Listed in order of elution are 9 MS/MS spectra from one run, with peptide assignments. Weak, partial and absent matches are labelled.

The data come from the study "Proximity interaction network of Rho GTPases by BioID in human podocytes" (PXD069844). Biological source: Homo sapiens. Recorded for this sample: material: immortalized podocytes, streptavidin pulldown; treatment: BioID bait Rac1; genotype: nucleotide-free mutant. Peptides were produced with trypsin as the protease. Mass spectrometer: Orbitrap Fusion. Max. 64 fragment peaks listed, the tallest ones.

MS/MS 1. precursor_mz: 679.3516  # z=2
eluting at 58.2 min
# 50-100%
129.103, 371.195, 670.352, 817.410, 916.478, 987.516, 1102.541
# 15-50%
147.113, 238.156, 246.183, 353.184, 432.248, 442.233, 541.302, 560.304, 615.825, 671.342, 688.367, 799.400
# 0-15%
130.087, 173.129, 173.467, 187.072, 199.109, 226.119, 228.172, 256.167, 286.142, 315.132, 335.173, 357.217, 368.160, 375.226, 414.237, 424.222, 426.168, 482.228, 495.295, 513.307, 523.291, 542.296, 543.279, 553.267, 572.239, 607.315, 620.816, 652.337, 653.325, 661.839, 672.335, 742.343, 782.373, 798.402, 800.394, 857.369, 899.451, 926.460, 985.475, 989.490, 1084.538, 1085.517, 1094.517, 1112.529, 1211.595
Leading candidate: no peptide assigned

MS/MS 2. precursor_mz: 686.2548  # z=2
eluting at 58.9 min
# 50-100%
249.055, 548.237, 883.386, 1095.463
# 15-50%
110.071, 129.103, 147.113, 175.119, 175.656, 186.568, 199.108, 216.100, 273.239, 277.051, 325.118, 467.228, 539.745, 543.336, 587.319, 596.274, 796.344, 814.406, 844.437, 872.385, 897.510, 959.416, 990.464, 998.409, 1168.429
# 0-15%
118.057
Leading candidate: DC[+58.0055]PDSAEEYER 99%
Mass error: +1.3 ppm; Intensity explained: 50%; Protein match: Cytoplasmic FMR1-interacting protein 1 (CYFIP1, Q7L576)
Peak annotations: 175.119 y1, 249.055 a2, 277.051 b2, 467.228 y3, 548.237 y9^2, 596.274 y4, 796.344 y6, 883.386 y7, 998.409 y8, 1095.463 y9

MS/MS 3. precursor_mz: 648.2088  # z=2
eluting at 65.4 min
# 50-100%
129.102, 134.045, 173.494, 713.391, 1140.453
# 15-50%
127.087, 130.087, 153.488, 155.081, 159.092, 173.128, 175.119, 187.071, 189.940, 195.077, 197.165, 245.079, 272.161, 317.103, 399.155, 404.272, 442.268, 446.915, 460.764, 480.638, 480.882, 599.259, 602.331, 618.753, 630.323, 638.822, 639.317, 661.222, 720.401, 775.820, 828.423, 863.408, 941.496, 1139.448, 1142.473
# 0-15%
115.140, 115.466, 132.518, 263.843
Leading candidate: no reliable match

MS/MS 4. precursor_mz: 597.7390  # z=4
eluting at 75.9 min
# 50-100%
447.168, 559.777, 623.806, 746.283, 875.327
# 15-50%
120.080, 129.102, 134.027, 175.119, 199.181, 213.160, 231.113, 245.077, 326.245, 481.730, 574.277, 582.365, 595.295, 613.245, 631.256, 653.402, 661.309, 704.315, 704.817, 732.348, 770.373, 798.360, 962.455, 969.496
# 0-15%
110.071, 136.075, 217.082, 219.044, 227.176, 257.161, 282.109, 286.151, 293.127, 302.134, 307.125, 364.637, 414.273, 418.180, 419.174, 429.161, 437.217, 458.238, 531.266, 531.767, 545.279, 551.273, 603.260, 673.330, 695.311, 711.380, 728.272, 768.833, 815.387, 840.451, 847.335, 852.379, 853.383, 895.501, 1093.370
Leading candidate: no peptide assigned

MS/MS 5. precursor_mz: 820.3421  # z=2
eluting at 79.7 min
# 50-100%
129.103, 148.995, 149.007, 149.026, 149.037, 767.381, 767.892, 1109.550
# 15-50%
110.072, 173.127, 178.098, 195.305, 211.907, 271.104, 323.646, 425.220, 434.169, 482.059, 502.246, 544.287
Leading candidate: not identified

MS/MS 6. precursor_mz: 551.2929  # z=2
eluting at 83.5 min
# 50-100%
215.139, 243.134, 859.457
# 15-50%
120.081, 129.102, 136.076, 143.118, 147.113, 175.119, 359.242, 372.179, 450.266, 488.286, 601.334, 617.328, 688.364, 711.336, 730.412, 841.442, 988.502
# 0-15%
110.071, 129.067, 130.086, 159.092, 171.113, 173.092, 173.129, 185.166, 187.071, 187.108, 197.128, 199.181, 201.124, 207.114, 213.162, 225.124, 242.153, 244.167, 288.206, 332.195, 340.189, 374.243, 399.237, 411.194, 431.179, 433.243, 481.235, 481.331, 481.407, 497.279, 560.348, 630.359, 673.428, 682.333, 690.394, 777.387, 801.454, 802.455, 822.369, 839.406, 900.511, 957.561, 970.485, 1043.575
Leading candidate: IEELEEALR 99%
Mass error: -0.1 ppm; Intensity explained: 45%; Protein match: ELKS/Rab6-interacting/CAST family member 1 (ERC1, Q8IUD2)
Peak annotations: 175.119 y1, 215.139 a2, 225.124 b2-18, 243.134 b2, 288.206 y2, 359.242 y3, 372.179 b3, 488.286 y4, 617.328 y5, 730.412 y6, 841.442 y7-18, 859.457 y7, 970.485 y8-18, 988.502 y8

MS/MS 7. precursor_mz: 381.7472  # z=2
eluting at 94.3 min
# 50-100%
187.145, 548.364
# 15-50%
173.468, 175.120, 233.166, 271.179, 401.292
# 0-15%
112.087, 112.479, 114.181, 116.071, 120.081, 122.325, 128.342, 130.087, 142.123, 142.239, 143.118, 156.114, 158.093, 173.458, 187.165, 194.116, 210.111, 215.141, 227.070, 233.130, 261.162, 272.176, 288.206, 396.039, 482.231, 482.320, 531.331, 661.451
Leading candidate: unassigned

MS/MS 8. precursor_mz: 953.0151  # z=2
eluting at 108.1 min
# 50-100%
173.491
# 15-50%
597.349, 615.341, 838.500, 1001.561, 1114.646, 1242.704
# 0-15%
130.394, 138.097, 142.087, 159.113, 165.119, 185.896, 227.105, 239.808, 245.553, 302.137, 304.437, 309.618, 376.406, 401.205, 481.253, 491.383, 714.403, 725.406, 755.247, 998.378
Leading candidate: none found

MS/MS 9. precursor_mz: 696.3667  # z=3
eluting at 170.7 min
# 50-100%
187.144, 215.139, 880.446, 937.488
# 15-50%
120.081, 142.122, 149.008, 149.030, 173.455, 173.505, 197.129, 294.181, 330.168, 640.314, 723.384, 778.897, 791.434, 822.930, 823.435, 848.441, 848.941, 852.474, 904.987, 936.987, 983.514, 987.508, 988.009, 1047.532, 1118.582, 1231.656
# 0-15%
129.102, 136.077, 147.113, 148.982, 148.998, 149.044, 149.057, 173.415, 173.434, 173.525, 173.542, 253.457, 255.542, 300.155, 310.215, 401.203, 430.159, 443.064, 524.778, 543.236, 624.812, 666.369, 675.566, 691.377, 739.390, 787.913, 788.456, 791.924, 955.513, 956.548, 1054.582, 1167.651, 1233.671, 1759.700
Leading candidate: unknown